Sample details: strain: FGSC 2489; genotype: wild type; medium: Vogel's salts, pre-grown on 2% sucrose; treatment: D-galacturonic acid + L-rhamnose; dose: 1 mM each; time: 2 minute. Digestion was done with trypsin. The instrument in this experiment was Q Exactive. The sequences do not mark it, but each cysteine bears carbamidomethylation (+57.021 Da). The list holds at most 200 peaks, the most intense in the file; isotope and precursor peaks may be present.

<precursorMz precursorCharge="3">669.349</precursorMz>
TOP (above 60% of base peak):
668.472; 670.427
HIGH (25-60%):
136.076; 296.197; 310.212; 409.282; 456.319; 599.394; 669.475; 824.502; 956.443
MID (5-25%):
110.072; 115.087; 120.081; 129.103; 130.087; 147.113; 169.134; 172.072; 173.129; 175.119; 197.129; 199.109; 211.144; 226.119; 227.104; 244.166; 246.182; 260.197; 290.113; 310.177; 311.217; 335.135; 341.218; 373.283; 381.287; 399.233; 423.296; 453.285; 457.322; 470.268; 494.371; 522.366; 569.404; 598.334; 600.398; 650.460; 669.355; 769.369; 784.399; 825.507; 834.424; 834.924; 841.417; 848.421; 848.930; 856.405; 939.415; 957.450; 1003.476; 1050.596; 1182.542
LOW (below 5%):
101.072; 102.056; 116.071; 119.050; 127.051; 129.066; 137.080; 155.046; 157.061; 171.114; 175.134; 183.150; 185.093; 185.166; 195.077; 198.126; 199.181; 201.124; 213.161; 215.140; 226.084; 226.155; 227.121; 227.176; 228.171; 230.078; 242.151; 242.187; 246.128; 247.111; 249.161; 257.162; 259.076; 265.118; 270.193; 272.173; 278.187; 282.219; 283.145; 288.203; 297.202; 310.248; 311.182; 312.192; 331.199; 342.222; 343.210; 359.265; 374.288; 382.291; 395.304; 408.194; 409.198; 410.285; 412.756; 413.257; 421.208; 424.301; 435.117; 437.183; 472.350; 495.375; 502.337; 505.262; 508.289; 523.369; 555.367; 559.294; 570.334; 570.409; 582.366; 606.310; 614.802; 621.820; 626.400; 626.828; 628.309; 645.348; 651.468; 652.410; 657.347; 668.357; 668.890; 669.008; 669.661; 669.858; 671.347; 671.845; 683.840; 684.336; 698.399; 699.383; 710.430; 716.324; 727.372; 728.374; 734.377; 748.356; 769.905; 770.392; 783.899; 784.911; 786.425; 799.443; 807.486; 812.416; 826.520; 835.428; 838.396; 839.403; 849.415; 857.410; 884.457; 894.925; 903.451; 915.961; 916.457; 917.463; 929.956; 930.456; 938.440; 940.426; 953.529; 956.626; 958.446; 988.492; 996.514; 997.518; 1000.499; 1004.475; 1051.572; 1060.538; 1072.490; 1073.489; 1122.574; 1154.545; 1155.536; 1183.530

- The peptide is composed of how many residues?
  Residues: 17.

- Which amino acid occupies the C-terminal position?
  Arginine, R.

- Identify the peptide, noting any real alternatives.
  {"RLEAQENDPEPQPTLIR": 0.99}

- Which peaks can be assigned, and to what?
  Imm-Q 101.07, Imm-E 102.06, y1 175.12, b2 270.19, y2 288.20, b3 399.23, y7 2+ 412.76, y7 2+ iso1 413.26, b7 2+ 421.21, b4 470.27, y4 502.34, a5 570.33, y5-NH3 582.37, b5 598.33, y5 599.39, y5 iso1 600.40, a6 699.38, y6-NH3 710.43, b6 727.37, b6 iso1 728.37, y7-NH3 807.49, y7 824.50, y7 iso1 825.51, b7 841.42, b8-H2O 938.44, b8-NH3 939.42, b8-NH3 iso1 940.43, y8 953.53, b8 956.44, b8 iso1 957.45, b8 iso2 958.45, y9 1050.60, a10 1154.55, b10 1182.54

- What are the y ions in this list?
  y1, y2, y4, y5, y7, y8 and y9.

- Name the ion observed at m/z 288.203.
  m/z: 288.203 | Ion: y2 | Description: the last 2 residues (IR), charge 1+

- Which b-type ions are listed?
  b2, b3, b4, b5, b6, b7, b8 and b10.

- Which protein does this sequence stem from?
  Holocytochrome-c synthase (cyt-2, P14187), residues 222 to 238.